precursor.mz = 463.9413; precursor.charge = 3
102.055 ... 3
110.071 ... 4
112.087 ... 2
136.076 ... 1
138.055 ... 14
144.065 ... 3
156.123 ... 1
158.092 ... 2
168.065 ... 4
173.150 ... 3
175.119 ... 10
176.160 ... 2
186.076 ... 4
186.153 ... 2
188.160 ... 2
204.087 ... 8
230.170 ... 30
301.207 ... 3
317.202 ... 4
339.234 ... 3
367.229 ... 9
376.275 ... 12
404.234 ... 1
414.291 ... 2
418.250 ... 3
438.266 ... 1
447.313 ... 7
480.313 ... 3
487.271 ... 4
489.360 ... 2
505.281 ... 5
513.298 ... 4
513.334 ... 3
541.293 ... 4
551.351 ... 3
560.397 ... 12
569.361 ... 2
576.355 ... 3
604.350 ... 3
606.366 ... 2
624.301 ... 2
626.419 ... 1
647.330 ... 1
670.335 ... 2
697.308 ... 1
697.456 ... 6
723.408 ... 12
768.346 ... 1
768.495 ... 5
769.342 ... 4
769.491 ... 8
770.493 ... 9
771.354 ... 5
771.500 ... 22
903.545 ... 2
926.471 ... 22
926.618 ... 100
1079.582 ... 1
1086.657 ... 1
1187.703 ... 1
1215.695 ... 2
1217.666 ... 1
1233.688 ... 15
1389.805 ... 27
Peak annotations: 102.055 E immonium, 112.087 R-NH3 immonium, 158.092 y1-NH3, 175.119 y1, 230.170 whole tag, 487.271 b2, 903.545 y5, 1086.657 b5, 1187.703 a6, 1215.695 b6, 1389.805 prec
Interpretation: [TMT6plex]-QEIEK[TMT6plex]ER
Match confidence: moderate
Next best: [TMT6plex]-QELEK[TMT6plex]ER (very low)
The sequence fits with Ile and with Leu.
Measured neutral mass: 1388.802 Da

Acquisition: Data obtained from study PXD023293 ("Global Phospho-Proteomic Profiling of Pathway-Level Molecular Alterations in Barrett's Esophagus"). The material is from Homo sapiens. Recorded for this sample: material: esophageal biopsy; multiplexed: Barrett's esophagus, paired adjacent normal and non-Barrett's control biopsies. Proteolytic enzyme: trypsin. Source instrument: Q Exactive HF-X. The software merged each recognised isotope cluster into one peak at charge 1.